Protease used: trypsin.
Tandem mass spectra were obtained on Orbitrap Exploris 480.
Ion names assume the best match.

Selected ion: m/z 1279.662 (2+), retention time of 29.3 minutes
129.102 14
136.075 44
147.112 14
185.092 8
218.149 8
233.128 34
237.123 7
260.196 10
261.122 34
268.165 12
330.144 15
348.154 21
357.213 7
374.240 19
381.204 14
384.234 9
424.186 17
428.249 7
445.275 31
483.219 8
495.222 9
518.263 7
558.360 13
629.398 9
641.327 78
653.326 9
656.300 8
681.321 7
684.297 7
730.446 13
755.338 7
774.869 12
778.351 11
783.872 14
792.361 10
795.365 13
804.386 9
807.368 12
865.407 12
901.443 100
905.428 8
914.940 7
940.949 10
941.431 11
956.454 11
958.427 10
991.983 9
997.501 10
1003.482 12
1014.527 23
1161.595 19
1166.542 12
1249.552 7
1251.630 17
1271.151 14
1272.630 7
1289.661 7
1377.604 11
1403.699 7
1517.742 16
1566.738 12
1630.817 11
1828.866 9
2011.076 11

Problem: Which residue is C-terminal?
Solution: Lysine, K.

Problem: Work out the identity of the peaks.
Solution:
147.112	y1 +K
260.196	y2 +L
374.240	y3 +N
445.275	y4 +A
558.360	y5 +I
629.398	y6 +A
730.446	y7 +T
384.234	b4
1003.482	b9
1166.542	b10 +Y
1566.738	b14
783.872	b14(2+)
865.407	b15(2+) +Y
1828.866	b16 +V
914.940	b16(2+)
129.102	y1-H2O
357.213	y3-NH3
428.249	y4-NH3
774.869	b14-H2O(2+)
956.454	b17-H2O(2+)
991.983	b18-H2O(2+)
1271.151	precursor-NH3(2+)
136.075	Imm-Y

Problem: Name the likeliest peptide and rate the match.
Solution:
1) LGGRPTYEEYLGTEYVTAIANLK | 99%

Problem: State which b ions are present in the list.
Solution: b4, b9, b10, b14, b15 and b16.

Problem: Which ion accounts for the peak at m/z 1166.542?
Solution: The ion at m/z 1166.542 is b10, corresponding to the first 10 residues (LGGRPTYEEY), charge 1+.

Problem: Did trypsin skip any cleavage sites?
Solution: None.

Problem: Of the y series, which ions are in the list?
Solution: y1, y2, y3, y4, y5, y6 and y7.